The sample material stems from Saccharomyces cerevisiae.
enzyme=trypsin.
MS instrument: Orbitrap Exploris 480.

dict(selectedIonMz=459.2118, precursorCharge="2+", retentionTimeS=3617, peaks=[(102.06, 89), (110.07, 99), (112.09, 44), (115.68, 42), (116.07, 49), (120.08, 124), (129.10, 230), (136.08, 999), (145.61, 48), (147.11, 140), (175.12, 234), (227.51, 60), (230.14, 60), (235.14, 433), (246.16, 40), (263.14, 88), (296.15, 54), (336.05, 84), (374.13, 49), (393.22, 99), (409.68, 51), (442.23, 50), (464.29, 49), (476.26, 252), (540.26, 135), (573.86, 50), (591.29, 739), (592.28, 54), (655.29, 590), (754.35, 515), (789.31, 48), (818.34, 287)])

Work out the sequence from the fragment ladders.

Charge 2+ and m/z 459.2118 put the neutral mass of the precursor at 916.409 Da.

y ladder, read from the C-terminal end, beginning with water plus a proton (19.018):
y1 175.12: +156.10 = R
y2 246.16: +71.04 = A
y3 393.22: +147.06 = F
y4 540.26: +147.04 = M(+15.99)
y5 655.29: +115.03 = D
y6 818.34: +163.05 = Y
The gap from the last y ion to the whole peptide (MH+) is 99.08, which corresponds to V

Answer: the peptide is VYDM[Oxidation]FAR, with calculated mass 916.411 Da.

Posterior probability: 99%
Peak annotations:
- 136.08: imm Y
- 591.29: y5-CH4SO
- 655.29: y5
- 754.35: y6-CH4SO
- 235.14: a2
- 818.34: y6
- 476.26: y4-CH4SO
- 175.12: y1
- 540.26: y4
- 120.08: imm F
- 393.22: y3
- 263.14: b2
- 409.68: y6(2+)
- 112.09: imm R-NH3
- 246.16: y2